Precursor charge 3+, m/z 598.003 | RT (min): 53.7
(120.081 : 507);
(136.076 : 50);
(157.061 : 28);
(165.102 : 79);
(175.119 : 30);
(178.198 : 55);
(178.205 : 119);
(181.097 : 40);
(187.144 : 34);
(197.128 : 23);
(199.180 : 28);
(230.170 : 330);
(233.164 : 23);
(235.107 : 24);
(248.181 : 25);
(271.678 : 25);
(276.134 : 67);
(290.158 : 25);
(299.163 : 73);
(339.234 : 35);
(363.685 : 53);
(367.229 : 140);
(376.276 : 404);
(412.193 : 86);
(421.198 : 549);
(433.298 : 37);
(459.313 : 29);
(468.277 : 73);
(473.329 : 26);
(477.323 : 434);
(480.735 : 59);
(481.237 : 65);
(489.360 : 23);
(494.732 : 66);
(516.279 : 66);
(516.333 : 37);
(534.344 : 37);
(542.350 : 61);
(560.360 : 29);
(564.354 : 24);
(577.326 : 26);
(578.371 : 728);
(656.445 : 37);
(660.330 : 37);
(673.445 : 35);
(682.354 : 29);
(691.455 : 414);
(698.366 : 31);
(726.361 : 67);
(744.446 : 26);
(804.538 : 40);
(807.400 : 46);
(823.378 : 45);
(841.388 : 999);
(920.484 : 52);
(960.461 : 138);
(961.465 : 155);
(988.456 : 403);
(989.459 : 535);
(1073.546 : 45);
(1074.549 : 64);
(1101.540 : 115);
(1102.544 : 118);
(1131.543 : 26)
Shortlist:
- (+229.16)-HTEEDFIITTK(+229.16), 99%
Modifications: a TMT 6/10/11-plex tag on the N-terminus and a TMT 6/10/11-plex tag on K11
Matched intensity: 76%
Backbone bonds with an ion: 10 of 10
From protein: Cholinesterase (Bche, Q03311)
Location: 28-38
Protein's organism: Mus musculus
Order taken from the database: none
Ion assignments: imm. F 120.081, tag ion 230.170, b3-H2O 2+ 290.158, b3 2+ 299.163, a1 339.234, b4 2+ 363.685, b1 367.229, y1 376.276, b5-H2O 2+ 412.193, b5 2+ 421.198, y2-H2O 459.313, b2 468.277, y2 477.323, b6 2+ 494.732, y3-H2O 560.360, y3 578.371, y4-H2O 673.445, y4 691.455, a4 698.366, b4 726.361, y5 804.538, b5-H2O 823.378, b5 841.388, a6 960.461, a6 isotope 961.465, b6 988.456, a7 1073.546, b7 1101.540, b7 isotope 1102.544

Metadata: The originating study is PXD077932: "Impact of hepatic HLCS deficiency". The biological source of the sample is Mus musculus. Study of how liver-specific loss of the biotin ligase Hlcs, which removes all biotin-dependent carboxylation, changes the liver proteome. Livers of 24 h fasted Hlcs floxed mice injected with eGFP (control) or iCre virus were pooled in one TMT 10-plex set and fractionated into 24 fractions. Sample conditions: run type: fraction series; material: liver; genotype: Hlcs floxed; time: 24 h fasted; tmt mix: eGFP-injected control and iCre-injected Hlcs liver knockout; fraction: 15. The digest was prepared with trypsin. Fragmentation: HCD; instrument: Orbitrap Fusion Lumos.